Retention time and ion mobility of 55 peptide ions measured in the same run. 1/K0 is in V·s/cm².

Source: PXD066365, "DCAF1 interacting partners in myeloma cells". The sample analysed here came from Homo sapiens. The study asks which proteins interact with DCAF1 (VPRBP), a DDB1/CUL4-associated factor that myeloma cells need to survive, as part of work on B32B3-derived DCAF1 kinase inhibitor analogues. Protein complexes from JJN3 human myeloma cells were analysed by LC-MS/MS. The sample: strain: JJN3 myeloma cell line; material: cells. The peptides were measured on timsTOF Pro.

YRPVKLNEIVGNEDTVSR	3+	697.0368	61.3	0.859
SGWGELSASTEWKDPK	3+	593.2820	72.0	0.869
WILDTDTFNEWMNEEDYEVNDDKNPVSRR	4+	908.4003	103.8	0.985
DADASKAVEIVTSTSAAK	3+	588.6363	66.5	0.856
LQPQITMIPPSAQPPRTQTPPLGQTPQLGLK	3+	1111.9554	92.6	1.064
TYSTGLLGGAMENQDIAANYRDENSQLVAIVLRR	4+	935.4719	101.6	1.112
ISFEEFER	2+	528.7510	73.6	0.859
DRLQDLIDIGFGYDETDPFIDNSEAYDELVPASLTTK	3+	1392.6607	115.6	1.187
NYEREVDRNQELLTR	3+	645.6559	47.5	0.821
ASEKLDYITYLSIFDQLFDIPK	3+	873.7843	118.5	0.982
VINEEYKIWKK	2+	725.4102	48.4	0.996
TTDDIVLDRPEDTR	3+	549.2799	52.5	0.800
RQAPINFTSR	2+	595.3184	39.8	0.874
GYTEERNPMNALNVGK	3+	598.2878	57.6	0.792
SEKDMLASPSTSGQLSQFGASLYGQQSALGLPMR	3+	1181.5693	100.6	1.109
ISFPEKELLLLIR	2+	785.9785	104.1	1.104
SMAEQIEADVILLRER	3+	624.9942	98.2	0.878
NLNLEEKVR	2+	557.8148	42.0	0.878
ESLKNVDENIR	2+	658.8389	42.3	0.932
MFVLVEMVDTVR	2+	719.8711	105.8	0.975
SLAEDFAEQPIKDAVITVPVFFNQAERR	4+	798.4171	107.0	1.032
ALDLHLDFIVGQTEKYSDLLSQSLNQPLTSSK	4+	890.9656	112.3	1.084
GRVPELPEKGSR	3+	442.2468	34.0	0.781
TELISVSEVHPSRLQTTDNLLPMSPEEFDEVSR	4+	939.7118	98.0	0.913
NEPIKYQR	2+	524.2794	13.9	0.831
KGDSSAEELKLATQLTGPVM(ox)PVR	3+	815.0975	78.6	1.005
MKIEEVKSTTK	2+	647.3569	14.6	0.936
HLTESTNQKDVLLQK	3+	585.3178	40.5	0.855
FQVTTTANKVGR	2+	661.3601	40.5	0.949
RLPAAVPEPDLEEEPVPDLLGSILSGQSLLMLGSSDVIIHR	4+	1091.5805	118.6	1.130
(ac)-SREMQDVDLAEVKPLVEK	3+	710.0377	83.5	0.962
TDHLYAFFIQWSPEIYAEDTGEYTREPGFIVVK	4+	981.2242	110.7	1.044
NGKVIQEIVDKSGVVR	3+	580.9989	65.2	0.815
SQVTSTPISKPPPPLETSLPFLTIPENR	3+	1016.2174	101.5	1.032
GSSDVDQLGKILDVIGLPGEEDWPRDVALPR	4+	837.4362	111.5	1.045
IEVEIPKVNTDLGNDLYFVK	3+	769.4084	100.2	0.911
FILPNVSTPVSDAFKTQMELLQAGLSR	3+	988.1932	114.0	1.061
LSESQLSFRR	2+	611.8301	47.7	0.926
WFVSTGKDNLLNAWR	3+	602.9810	94.0	0.856
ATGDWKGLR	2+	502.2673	38.3	0.852
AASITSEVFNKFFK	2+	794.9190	94.4	1.095
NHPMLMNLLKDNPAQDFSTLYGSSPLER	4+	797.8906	104.6	1.006
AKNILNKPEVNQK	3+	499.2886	32.7	0.776
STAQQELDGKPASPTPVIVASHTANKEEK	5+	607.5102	50.4	0.874
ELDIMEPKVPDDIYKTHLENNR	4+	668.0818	81.5	0.913
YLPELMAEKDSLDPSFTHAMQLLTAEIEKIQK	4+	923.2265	113.0	1.103
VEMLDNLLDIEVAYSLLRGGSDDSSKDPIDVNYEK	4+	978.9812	112.3	1.060
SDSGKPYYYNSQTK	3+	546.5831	33.8	0.767
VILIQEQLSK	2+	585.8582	67.5	0.897
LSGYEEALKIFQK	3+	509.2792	88.4	0.818
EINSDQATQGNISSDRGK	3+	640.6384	35.7	0.807
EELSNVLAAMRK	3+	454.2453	73.8	0.769
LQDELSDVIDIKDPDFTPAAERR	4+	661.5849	90.2	0.922
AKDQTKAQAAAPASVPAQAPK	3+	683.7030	37.1	0.858
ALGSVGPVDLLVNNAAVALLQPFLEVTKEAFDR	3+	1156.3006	119.1	1.155